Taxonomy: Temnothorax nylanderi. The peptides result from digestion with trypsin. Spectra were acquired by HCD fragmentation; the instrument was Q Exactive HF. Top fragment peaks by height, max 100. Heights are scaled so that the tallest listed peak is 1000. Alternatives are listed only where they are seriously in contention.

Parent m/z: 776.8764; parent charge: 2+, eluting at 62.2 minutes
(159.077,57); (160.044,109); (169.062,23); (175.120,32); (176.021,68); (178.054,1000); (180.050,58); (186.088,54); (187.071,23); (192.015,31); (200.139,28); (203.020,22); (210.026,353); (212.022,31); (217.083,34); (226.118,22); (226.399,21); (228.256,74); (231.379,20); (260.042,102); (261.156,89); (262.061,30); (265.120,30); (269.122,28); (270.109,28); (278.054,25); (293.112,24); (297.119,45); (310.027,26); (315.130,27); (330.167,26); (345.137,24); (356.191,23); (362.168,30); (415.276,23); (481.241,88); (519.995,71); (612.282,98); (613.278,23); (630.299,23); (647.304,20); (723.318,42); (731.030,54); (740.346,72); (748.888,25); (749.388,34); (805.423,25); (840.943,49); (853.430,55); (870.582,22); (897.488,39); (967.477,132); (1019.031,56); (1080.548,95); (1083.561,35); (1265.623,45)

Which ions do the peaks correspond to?
261.156: y2, 481.241: y4, 612.282: y5, 740.346: y6, 853.430: y7, 967.477: y8, 1080.548: y9, 1265.623: y11, 159.077: b2, 345.137: b4, 723.318: y6-NH3, 270.109: b3-H2O, 297.119: internal EGQ-H2O, 315.130: internal EGQ, 356.191: internal QLN

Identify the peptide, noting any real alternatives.
ASEGQLNLQMGYNK 99%